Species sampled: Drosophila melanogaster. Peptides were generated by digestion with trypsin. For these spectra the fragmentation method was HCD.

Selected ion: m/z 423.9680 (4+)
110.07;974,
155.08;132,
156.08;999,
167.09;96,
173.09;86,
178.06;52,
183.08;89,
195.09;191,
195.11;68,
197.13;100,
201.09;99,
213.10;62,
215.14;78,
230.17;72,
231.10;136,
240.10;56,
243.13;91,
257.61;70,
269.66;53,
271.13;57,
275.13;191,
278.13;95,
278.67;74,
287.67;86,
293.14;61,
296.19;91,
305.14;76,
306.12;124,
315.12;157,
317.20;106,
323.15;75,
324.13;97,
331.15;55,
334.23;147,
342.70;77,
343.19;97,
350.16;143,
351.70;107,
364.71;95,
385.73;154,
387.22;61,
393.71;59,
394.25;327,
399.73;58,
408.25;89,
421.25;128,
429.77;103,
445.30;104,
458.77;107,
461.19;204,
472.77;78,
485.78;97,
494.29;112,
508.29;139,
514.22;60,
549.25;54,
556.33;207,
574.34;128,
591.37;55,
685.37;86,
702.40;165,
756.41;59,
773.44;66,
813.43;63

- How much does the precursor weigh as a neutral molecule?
  A neutral mass of 1691.843 Da follows from (m/z − 1.00728) × 4.

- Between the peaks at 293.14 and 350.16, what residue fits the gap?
  A difference of 57.02 is observed; it matches glycine (G), residue mass 57.02.

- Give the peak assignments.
  immonium H: 110.07
y1: 156.08
int(GH-CO): 167.09
int(EA-CO): 173.09
int(EA-H2O): 183.08
int(GH): 195.09
int(EA): 201.09
int(LE-CO): 215.14
whole tag: 230.17
y4-NH3^2: 231.10
int(LE): 243.13
y2-H2O: 275.13
b3-H2O^2: 278.67
b3^2: 287.67
y2: 293.14
int(QGH): 323.15
b4-H2O^2: 342.70
b4-NH3^2: 343.19
y3: 350.16
b4^2: 351.70
b5-NH3^2: 399.73
b5^2: 408.25
b2: 445.30
y4-NH3: 461.19
b6^2: 472.77
b7^2: 508.29
y5: 549.25
b3-H2O: 556.33
b3: 574.34
b4-NH3: 685.37
b4: 702.40

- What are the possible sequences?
  SK[TMT6plex]EQLEAEAQGHH
Confidence: 0.99

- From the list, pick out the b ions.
  b2, b3, b4, b5, b6 and b7.

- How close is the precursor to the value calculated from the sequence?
  The theoretical value, m/z 423.9680, yields a relative error of -0.1 ppm.

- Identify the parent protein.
  ATP synthase subunit d, mitochondrial (ATPsynD, Q24251), residues 166 to 178.